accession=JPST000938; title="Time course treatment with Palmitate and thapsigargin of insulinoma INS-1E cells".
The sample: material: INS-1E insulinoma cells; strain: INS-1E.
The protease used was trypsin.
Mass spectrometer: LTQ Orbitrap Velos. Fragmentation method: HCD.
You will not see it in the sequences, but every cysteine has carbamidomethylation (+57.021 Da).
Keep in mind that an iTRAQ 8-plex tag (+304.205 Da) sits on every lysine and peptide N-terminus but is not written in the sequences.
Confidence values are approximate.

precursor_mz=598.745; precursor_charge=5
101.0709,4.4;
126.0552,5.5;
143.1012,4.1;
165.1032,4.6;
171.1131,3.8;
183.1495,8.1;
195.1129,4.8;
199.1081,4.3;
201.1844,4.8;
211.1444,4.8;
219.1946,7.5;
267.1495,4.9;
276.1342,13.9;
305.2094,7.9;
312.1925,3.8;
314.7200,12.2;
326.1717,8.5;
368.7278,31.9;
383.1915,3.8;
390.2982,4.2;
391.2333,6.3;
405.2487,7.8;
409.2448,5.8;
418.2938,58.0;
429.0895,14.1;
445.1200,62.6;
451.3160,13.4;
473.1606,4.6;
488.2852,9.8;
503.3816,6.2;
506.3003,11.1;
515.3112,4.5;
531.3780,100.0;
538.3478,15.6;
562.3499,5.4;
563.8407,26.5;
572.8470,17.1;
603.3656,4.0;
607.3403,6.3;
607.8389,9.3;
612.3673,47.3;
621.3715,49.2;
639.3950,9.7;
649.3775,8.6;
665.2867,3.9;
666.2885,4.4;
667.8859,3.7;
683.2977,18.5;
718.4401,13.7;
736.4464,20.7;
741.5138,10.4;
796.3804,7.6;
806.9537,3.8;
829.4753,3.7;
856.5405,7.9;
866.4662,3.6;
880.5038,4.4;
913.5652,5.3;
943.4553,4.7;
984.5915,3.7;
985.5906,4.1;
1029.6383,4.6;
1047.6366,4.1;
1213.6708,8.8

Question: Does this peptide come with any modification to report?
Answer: None to report.

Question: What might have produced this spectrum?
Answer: LLPIDGANDLFFQPPPLTPTSK [99%]

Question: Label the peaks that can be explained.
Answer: 531.3780 = b2; 418.2938 = b1; 621.3715 = y9 2+; 612.3673 = y9-H2O 2+; 368.7278 = y4 2+; 563.8407 = y8-H2O 2+; 736.4464 = y4; 572.8470 = y8 2+; 538.3478 = y2; 276.1342 = internal FQ; 718.4401 = y4-H2O; 451.3160 = y1; 506.3003 = internal PPPLT; 741.5138 = b4; 639.3950 = y3; 1213.6708 = b9; 326.1717 = internal PID; 183.1495 = internal LP-CO; 856.5405 = b5; 305.2094 = intact tag; 405.2487 = internal PPPL; 607.3403 = internal PPLTPT; 503.3816 = a2; 409.2448 = internal PPLT; 913.5652 = b6; 211.1444 = internal LP; 195.1129 = internal PP; 515.3112 = y7-H2O 2+; 880.5038 = y13-NH3 2+; 101.0709 = Q immonium; 199.1081 = internal TP; 390.2982 = a1; 1047.6366 = y7; 985.5906 = b7 iso1; 312.1925 = internal PLT; 171.1131 = internal TP-CO; 383.1915 = internal PIDG; 984.5915 = b7